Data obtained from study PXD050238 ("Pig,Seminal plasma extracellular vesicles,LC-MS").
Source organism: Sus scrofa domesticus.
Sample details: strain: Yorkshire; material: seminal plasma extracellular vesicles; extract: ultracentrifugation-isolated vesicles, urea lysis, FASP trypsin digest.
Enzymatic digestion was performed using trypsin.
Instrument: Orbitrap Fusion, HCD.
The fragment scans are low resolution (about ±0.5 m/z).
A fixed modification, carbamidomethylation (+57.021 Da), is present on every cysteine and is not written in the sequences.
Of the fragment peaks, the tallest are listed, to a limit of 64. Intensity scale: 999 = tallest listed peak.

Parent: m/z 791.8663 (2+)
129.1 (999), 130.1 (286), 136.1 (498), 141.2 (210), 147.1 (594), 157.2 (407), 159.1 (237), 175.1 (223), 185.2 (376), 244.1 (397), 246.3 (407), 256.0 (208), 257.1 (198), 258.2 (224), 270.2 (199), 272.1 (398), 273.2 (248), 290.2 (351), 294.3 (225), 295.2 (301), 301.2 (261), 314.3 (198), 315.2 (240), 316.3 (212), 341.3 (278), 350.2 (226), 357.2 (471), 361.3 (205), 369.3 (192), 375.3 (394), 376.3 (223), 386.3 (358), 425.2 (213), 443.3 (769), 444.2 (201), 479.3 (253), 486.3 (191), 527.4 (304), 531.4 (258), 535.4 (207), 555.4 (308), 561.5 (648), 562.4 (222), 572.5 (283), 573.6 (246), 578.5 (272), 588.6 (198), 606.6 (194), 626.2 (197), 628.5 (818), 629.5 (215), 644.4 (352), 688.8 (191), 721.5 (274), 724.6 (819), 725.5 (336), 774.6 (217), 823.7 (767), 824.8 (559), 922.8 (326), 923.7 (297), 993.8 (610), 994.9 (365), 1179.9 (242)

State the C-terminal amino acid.
Lysine, written K.

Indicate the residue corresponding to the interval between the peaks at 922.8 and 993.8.
Here the gap is 71.0, a match for alanine (A) with its residue mass of 71.0.

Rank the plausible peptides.
* ECNGEAVVYWEVK (high, 99%)

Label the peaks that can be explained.
147.1: y1, 246.3: y2, 375.3: y3, 561.5: y4, 724.6: y5, 823.7: y6, 922.8: y7, 993.8: y8, 1179.9: y10, 290.2: b2, 386.3: b3-H2O, 443.3: b4-H2O, 572.5: b5-H2O, 136.1: immonium Y, 159.1: immonium W, 725.5: y5 isotope, 994.9: y8 isotope